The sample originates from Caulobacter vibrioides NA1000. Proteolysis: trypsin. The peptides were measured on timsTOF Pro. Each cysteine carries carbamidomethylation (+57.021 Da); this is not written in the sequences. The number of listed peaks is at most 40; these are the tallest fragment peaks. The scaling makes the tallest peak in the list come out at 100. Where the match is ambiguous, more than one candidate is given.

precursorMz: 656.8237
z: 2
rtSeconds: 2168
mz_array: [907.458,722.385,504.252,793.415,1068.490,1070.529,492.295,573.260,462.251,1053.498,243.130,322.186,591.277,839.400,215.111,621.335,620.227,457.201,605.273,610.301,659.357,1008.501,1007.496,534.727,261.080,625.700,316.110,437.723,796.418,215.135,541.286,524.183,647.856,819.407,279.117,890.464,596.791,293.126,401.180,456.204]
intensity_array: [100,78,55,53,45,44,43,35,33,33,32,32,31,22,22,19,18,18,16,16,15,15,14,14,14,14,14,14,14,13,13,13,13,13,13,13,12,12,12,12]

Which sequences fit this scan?
1. ELYNATEAVFR (prob. 90%)

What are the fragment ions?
{"243.130": "b2", "322.186": "y2", "492.295": "y4", "573.260": "b5-H2O", "591.277": "b5", "621.335": "y5", "722.385": "y6", "793.415": "y7", "907.458": "y8", "1053.498": "y9-NH3", "1070.529": "y9"}

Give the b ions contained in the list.
b2 and b5.

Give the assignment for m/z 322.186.
At m/z 322.186: y2, corresponding to the last 2 residues (FR), charge 1+.